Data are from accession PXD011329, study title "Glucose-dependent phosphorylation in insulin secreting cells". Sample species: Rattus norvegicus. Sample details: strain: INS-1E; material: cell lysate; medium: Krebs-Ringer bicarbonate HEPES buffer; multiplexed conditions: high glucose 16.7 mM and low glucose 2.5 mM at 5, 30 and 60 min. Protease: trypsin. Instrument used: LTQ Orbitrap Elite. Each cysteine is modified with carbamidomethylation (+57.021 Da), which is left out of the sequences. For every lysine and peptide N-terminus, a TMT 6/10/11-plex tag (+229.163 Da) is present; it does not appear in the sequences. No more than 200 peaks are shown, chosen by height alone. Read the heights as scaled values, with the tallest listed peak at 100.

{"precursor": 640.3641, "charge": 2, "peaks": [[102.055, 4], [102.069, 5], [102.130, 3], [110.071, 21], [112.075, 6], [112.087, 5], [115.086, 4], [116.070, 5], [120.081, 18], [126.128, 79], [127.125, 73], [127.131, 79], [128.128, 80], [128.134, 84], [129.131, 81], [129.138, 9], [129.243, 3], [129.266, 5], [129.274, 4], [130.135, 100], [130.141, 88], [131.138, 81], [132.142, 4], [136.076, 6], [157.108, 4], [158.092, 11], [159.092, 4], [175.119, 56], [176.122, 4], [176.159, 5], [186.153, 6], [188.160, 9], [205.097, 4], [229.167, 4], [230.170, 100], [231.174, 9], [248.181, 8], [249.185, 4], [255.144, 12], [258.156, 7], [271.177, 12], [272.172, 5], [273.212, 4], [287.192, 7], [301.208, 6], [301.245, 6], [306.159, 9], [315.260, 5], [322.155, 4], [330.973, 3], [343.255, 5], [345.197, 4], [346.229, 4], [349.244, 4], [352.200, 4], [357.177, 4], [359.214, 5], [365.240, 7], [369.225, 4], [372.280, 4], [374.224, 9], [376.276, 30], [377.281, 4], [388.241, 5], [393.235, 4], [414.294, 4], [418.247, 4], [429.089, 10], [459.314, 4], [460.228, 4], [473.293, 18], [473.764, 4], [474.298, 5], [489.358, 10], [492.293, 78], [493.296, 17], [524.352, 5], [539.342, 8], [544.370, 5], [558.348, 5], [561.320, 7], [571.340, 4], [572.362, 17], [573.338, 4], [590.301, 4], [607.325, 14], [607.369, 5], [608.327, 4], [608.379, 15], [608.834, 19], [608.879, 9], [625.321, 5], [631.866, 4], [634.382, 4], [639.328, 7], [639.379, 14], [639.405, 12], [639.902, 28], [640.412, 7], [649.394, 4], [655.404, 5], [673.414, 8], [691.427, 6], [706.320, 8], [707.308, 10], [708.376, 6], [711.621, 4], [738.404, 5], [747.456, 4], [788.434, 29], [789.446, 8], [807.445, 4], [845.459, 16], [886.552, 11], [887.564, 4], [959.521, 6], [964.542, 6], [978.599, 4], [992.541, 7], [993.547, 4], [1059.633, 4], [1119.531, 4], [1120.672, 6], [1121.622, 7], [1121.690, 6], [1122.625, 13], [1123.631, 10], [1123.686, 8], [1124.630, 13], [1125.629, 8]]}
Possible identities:
* GSVVTN[+0.9840]GFLR | 0.99
Mods: deamidation on N6
Molecular formula: C54[13C]4H95N14[15N]O17
Calculated mass: 1278.7135 Da
Mass error: +0.1 ppm
Share of listed intensity explained: 67%
Bonds covered: 9 of 9
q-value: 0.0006
Protein: Trifunctional purine biosynthetic protein adenosine-3 (Gart, A6JLG8)
Organism: Rattus norvegicus
Precursor neutral mass: 1278.714 Da
Stretches of unproven order: none
Peaks accounted for:
112.087 Imm-R-NH3
120.081 Imm-F
126.128 reporter ion
127.125 reporter ion
127.131 reporter ion
128.128 reporter ion
128.134 reporter ion
129.131 reporter ion
129.138 reporter ion
130.135 reporter ion
130.141 reporter ion
131.138 reporter ion
132.142 reporter ion M+1
157.108 y1-H2O
158.092 y1-NH3
175.119 y1
176.122 y1 M+1
230.170 intact tag
231.174 intact tag M+1
271.177 y2-NH3
287.192 b1
346.229 a2
374.224 b2
418.247 y3-NH3
473.293 b3
474.298 b3 M+1
492.293 y4
493.296 y4 M+1
544.370 a4
572.362 b4
590.301 y5-NH3
607.325 y5
608.327 y5 M+1
655.404 b5-H2O
673.414 b5
708.376 y6
788.434 b6
807.445 y7
845.459 b7
992.541 b8
993.547 b8 M+1